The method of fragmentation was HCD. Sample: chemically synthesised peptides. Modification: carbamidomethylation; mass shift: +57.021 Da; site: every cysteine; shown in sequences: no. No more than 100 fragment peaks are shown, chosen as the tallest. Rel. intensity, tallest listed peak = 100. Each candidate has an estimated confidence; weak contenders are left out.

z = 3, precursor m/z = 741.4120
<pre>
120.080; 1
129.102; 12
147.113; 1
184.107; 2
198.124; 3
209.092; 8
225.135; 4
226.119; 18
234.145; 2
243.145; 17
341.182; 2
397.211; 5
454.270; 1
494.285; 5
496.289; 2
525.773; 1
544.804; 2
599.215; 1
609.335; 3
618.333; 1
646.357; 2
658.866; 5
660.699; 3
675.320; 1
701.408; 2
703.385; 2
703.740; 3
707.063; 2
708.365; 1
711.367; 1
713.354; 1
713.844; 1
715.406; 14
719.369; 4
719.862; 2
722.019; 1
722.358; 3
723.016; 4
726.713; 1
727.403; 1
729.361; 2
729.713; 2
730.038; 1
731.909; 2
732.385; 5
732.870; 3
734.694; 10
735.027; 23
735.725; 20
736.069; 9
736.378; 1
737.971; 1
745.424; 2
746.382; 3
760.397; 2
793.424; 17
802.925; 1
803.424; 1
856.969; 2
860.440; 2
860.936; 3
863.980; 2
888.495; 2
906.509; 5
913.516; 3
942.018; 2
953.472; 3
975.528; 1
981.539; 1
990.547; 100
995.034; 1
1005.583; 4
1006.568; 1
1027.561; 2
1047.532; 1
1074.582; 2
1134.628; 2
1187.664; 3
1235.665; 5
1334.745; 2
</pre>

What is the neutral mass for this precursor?
2221.214 Da, which is the difference m/z − 1.00728 multiplied by 3.

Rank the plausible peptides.
NKPGVYTKVTEVLPWIYSK (0.99)

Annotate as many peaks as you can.
mz,ion
147.113,y1
234.145,y2
397.211,y3
793.424,y6
906.509,y7
1005.583,y8
1134.628,y9
1235.665,y10
618.333,y10 2+
1334.745,y11
731.909,y12 2+
863.980,y14 2+
942.018,y16 2+
990.547,y17 2+
660.699,y17 3+
243.145,b2
496.289,b5
760.397,b7
888.495,b8
494.285,b9 2+
544.804,b10 2+
609.335,b11 2+
658.866,b12 2+
715.406,b13 2+
856.969,b15 2+
913.516,b16 2+
995.034,b17 2+
129.102,y1-H2O
981.539,y17-H2O 2+
225.135,b2-H2O
226.119,b2-NH3
646.357,internal PGVYTK